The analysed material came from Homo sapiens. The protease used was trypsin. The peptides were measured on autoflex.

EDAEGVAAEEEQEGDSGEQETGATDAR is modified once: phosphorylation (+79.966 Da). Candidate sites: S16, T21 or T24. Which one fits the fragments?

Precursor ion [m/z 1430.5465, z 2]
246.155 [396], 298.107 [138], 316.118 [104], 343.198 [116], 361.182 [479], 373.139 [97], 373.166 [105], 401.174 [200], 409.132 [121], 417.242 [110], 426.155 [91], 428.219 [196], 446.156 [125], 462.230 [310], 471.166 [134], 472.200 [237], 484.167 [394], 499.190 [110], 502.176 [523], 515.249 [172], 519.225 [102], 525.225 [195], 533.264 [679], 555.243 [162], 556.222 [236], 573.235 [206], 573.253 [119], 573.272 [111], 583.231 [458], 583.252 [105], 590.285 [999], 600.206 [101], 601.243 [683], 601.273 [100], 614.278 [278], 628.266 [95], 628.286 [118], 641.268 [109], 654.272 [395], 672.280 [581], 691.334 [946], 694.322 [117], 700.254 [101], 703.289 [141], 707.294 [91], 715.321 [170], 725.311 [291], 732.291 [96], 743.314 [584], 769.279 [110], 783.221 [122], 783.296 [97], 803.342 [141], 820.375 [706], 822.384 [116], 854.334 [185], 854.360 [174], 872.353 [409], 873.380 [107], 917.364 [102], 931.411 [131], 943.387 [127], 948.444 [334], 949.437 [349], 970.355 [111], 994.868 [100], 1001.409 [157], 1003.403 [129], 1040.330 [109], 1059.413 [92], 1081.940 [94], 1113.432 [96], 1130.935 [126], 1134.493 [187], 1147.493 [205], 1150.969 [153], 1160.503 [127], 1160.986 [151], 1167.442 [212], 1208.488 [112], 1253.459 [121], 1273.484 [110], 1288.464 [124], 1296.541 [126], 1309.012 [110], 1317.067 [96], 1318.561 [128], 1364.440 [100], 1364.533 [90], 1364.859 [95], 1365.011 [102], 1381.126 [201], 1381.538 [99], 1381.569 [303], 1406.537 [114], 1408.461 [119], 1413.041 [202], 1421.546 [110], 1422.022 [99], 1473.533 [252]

Position of the modification: S16. Written out: EDAEGVAAEEEQEGDS(+79.97)GEQETGATDAR. The site that agrees with y7 at 691.334, y8 at 820.375 and y9 at 948.444 is S16 and not T21. The ion evidence from y6 at 590.285, y7 at 691.334 and y8 at 820.375 matches a modified S16 and not a modification on T24.

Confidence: 0.99
Labelled peaks: {"y2": 246.155, "b3-H2O": 298.107, "b3": 316.118, "y3": 361.182, "y4": 462.230, "b5-H2O": 484.167, "b5": 502.176, "y5-H2O": 515.249, "y5": 533.264, "a6": 573.253, "y6-NH3": 573.272, "b6-H2O": 583.231, "y6": 590.285, "b6": 601.243, "b7-H2O": 654.272, "b7": 672.280, "y7": 691.334, "y13-NH3^2": 700.254, "a8": 715.321, "b8-H2O": 725.311, "b8": 743.314, "y8-NH3": 803.342, "y8": 820.375, "b9-H2O": 854.360, "b9": 872.353, "y9-NH3": 931.411, "y9": 948.444, "y18^2": 994.868, "b10": 1001.409, "y11": 1134.493, "y23^2": 1208.488, "y13-H3PO4": 1318.561, "prec-H3PO4^2": 1381.569, "prec-H2O^2": 1421.546, "prec-NH3^2": 1422.022, "y14": 1473.533}